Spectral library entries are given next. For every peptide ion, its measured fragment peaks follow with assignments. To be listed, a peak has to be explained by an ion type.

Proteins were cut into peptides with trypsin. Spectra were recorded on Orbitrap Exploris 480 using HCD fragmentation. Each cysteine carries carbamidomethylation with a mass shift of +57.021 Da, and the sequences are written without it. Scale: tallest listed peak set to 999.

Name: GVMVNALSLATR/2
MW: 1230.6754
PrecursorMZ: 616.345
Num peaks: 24
129.101 458 a2
157.096 171 b2
158.092 60 y1-NH3
175.117 307 y1
186.086 88 internal-NA
186.122 123 internal-VN-CO
203.120 162 internal-VM-CO
214.117 97 internal-VN
231.114 99 internal-VM
288.134 322 b3
299.170 89 internal-NAL
347.201 74 y3
359.208 84 a4
387.201 82 b4
460.284 91 y4
484.219 60 b5-NH3
547.312 292 y5
607.334 63 precursor-H2O++
660.401 383 y6
731.438 254 y7
828.446 82 y8-NH3
845.476 999 y8
944.549 456 y9
1075.589 144 y10
How sure: confident, 99%